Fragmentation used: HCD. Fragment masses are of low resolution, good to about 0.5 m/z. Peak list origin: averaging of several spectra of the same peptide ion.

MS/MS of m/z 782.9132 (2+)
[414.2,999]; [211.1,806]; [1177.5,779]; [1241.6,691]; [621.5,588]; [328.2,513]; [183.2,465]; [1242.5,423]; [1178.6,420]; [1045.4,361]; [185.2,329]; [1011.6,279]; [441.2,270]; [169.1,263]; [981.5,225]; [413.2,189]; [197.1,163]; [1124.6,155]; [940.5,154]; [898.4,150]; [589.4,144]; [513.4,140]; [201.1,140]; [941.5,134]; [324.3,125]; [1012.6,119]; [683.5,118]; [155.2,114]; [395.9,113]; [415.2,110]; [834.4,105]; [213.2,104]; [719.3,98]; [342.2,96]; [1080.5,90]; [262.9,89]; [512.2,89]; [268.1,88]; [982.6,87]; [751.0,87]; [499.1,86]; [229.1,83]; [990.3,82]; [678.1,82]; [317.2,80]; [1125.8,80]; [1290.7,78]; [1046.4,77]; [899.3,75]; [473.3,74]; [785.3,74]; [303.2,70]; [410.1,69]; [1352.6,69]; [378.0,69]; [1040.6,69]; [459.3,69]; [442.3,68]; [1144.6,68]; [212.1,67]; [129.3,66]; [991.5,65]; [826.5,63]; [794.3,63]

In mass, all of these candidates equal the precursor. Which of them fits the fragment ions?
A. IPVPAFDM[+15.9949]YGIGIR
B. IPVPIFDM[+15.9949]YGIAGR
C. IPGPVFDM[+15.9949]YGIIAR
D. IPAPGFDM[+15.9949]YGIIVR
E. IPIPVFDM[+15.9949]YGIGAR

Option E, IPIPVFDM[+15.9949]YGIGAR.

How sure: 99%
Assigned peaks: [(303.2, "y3"), (473.3, "y5"), (898.4, "y8"), (1045.4, "y9"), (1144.6, "y10"), (1241.6, "y11"), (621.5, "y11(2+)"), (678.1, "y12(2+)"), (211.1, "b2"), (324.3, "b3"), (229.1, "y2-17"), (183.2, "a2"), (899.3, "y8 isotope"), (1046.4, "y9 isotope"), (1242.5, "y11 isotope")]